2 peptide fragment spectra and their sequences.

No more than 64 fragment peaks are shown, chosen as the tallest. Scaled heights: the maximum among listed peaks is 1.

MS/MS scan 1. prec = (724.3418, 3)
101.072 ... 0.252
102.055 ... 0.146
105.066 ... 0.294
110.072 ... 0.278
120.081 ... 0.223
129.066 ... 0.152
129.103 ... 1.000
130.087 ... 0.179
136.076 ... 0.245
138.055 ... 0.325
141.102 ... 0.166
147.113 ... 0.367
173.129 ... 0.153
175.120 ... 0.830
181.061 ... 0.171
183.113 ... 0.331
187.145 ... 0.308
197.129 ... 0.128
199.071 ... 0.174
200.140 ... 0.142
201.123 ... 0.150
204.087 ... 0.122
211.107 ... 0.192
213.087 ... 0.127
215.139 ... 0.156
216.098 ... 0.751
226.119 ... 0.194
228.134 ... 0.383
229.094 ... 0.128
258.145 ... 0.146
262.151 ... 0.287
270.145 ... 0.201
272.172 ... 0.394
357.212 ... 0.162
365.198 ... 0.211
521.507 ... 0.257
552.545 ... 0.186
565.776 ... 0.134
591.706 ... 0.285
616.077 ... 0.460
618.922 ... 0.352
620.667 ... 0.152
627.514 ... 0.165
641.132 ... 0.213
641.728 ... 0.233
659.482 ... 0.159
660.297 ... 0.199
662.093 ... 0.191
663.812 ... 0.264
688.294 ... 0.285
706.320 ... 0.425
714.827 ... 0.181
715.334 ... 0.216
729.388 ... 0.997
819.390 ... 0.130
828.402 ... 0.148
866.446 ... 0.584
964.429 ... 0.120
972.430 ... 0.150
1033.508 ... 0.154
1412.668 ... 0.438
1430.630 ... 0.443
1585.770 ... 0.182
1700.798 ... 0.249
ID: INNEDNSQFKDHPTLNER
Posterior probability: 90%
Other possibilities: none
Theoretical neutral mass: 2170.0039 Da
Precursor error: -0.2 ppm
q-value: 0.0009
Fragment ions: 175.120 y1+; 729.388 y6+; 365.198 y6++; 866.446 y7+; 1585.770 y13+; 1700.798 y14+; 228.134 b2+; 211.107 b2-NH3+; 200.140 a2+; 101.072 Q immonium; 102.055 E immonium; 110.072 H immonium; 120.081 F immonium

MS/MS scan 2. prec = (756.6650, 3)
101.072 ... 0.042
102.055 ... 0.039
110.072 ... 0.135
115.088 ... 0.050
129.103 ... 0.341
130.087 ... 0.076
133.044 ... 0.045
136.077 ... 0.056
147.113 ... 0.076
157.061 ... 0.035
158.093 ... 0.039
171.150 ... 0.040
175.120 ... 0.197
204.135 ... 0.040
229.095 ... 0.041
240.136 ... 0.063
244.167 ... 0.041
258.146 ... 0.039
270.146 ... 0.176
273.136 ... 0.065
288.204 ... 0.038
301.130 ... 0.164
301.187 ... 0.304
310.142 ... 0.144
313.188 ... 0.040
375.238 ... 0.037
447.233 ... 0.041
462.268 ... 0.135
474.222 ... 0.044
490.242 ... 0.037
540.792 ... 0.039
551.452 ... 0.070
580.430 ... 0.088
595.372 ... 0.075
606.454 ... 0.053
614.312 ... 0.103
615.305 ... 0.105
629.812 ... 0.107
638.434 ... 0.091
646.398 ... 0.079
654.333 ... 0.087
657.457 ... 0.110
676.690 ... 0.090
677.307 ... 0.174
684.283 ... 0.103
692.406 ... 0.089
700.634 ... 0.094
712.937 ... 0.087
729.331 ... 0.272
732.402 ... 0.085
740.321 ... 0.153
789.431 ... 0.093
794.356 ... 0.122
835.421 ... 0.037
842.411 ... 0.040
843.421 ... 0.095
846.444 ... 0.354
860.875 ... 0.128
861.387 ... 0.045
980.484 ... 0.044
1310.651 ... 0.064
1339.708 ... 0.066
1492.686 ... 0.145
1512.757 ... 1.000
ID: HYSSSRSGGGGGGGGC[+58.0055]GGGGGVSSLR
Posterior probability: 90%
Other possibilities: none
Fragment ions: 175.120 y1+; 288.204 y2+; 375.238 y3+; 462.268 y4+; 732.402 y8+; 789.431 y9+; 846.444 y10+; 301.130 b2+; 158.093 y1-NH3+; 229.095 b4-H2O++; 273.136 a2+; 110.072 H immonium; 136.077 Y immonium

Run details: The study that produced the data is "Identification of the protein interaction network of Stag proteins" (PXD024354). The sample was sourced from Homo sapiens. Proteins were digested with trypsin. Instrument | Q Exactive. Multiply charged fragments may be listed at their singly charged m/z, since the data were charge-deconvoluted.